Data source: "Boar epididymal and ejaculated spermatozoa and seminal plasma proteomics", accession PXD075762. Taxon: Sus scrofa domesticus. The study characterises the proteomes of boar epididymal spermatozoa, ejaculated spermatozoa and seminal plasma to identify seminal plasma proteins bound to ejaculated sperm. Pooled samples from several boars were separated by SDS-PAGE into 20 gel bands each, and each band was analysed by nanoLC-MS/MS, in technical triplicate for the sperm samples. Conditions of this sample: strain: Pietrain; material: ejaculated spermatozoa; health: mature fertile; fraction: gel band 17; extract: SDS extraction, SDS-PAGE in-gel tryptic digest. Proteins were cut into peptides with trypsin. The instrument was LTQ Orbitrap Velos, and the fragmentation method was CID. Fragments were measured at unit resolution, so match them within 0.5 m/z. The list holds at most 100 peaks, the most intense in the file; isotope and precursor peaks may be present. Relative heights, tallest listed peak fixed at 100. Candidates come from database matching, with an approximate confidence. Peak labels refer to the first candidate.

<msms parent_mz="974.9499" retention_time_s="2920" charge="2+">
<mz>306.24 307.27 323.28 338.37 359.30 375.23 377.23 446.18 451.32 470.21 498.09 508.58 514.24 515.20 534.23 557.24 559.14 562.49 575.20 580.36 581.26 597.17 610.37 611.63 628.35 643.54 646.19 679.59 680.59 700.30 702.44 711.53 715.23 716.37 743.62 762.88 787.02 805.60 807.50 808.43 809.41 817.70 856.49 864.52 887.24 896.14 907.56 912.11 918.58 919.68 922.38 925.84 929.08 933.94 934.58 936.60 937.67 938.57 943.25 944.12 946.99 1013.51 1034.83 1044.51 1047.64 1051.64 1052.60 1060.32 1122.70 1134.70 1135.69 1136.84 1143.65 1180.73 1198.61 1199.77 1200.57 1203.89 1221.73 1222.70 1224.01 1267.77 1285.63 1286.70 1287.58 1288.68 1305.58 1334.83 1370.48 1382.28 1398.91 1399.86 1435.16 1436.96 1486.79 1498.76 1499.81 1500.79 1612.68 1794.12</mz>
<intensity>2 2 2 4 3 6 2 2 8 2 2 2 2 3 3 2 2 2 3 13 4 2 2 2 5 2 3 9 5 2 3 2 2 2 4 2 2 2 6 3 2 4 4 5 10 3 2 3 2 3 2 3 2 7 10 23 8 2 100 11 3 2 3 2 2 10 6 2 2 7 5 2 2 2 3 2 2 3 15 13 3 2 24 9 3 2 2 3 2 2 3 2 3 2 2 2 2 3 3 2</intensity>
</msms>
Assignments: y2+ +YR 338.37; y3+ +L 451.32; y4+ +E 580.36; y5+ +V 679.59; y6+ +K 807.50; y7+ +E 936.60; y8+ +D 1051.64; y9+ +M[Oxidation] 1198.61; y10+ +S 1285.63; y14++ 896.14; b3+ +ASW[Dioxidation] 377.23; y7-H2O+ 918.58; y14-H2O++ 887.24; b3-H2O+ 359.30; b4-H2O+ 446.18; b5-NH3+ 534.23; y4+ 13C 581.26; y5+ 13C 680.59; y6+ 13C 808.43; y7+ 13C 937.67; y8+ 13C 1052.60; y9+ 13C 1199.77; y10+ 13C 1286.70
Top candidate: ASW[Dioxidation]SSLSM[Oxidation]DEKVELYR (confidence 0.90)
PTMs: dioxidation on W3 and oxidation on M8 | Molecular formula: C83H129N21O31S | Calculated mass: 1947.8884 Da | Matched intensity: 33%